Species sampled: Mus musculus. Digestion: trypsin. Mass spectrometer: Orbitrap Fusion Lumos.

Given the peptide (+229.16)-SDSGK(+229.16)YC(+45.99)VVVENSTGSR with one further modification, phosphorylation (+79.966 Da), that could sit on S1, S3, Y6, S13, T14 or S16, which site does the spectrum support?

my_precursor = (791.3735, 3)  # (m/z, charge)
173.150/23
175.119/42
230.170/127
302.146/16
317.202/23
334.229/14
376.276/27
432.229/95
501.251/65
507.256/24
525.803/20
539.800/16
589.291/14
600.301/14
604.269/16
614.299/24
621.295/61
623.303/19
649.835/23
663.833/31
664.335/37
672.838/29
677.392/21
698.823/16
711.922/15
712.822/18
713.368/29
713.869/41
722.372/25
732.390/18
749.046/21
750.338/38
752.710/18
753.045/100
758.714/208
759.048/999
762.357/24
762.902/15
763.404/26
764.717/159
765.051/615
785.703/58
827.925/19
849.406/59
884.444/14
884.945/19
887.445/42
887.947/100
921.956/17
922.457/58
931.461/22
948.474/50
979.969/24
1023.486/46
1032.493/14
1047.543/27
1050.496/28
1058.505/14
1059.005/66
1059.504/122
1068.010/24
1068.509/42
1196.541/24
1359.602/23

Answer: S3 ((+229.16)-SDS(+79.97)GK(+229.16)YC(+45.99)VVVENSTGSR). S3 fits b1+ at 317.202 and b2+ at 432.229; the alternative, S1, fails to. With the modification on S3 there is a fit to y14++ at 887.445 and y12+ at 1359.602; with it on Y6 there is not. A modification at S3 accounts for y6+ at 621.295, y8+ at 849.406 and y9+ at 948.474, whereas one at S13 does not.

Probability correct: 99%
Matched peaks:
m/z 175.12: y1+
m/z 230.17: intact tag
m/z 302.15: y3-NH3+
m/z 317.20: b1+
m/z 432.23: b2+
m/z 501.25: b3-H3PO4+
m/z 507.26: y5+
m/z 539.80: b6-H3PO4++
m/z 604.27: y6-NH3+
m/z 614.30: b7-H3PO4++
m/z 621.30: y6+
m/z 663.83: b8-H3PO4++
m/z 664.34: b8-H3PO4++ iso1
m/z 712.82: b8++
m/z 713.37: b9-H3PO4++
m/z 713.87: b9-H3PO4++ iso1
m/z 750.34: y7+
m/z 758.71: prec-H3PO4+++
m/z 762.36: b9++
m/z 762.90: b10-H3PO4++
m/z 763.40: b10-H3PO4++ iso1
m/z 785.70: prec-NH3+++
m/z 849.41: y8+
m/z 884.44: b12-H3PO4++
m/z 884.95: b12-H3PO4++ iso1
m/z 887.45: y14++
m/z 921.96: y15-H3PO4++
m/z 948.47: y9+
m/z 1047.54: y10+
m/z 1196.54: y11+
m/z 1359.60: y12+